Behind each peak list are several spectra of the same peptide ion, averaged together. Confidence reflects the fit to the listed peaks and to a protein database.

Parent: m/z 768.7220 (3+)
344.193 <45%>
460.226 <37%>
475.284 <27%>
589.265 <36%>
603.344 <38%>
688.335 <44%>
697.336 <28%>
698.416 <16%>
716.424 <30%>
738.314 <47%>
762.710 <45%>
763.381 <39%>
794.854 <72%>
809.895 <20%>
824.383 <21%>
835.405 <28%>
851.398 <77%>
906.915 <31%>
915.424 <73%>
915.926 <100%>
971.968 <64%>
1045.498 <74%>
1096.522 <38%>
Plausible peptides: {"LTFLQIIC[Carbamidomethyl]DHDLFVEMPGR": "99%"}
Molecular formula: C104H162N26O29S2; Theoretical neutral mass: 2303.1442 Da; Explained intensity: 89%; Order taken from the database: L1-T2, C8-L12, M16-R19
Matched peaks: 460.23 y4; 589.27 y5; 688.34 y6; 835.41 y7; 738.31 y12++; 794.85 y13++; 851.40 y14++; 915.42 y15++; 971.97 y16++; 1045.50 y17++; 697.34 y17+++; 475.28 b4; 603.34 b5; 716.42 b6; 906.92 y15-NH3++; 344.19 b3-H2O; 698.42 b6-H2O; 762.71 precursor-H2O+++; 915.93 y15++ isotope

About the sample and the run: Species: Zea mays. Fragmentation technique: CID.